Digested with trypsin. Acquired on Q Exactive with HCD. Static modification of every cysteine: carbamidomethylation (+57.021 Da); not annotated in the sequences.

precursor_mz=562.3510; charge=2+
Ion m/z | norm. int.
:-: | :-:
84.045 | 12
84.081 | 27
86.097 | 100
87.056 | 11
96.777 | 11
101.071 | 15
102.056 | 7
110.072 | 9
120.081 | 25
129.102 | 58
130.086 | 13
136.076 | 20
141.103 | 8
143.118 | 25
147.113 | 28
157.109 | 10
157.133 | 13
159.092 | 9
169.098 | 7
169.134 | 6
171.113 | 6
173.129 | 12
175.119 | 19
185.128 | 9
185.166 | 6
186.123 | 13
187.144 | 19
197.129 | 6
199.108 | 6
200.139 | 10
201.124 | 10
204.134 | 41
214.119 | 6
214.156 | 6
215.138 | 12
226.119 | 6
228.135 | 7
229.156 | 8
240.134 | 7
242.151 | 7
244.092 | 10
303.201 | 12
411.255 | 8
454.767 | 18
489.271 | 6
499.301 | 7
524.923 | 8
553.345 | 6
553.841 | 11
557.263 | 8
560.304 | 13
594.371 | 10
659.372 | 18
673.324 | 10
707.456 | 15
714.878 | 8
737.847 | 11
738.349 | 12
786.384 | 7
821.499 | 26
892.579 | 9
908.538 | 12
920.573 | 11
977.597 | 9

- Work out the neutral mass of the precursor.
  1122.687 Da. Working: subtract the proton mass 1.00728 from the m/z, then multiply by 2.

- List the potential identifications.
  RPAVLGINVGK
Confidence: 99%

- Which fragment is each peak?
    147.11 y1 +K
  204.13 y2 +G
  303.20 y3 +V
  594.37 b6
  707.46 b7 +I
  821.50 b8 +N
  411.26 b8^2
  920.57 b9 +V
  977.60 b10 +G
  129.10 y1-H2O
  130.09 y1-NH3
  186.12 y2-H2O
  553.35 prec-H2O^2
  553.84 prec-NH3^2
  84.08 Imm-K-NH3
  86.10 Imm-L/I
  87.06 Imm-N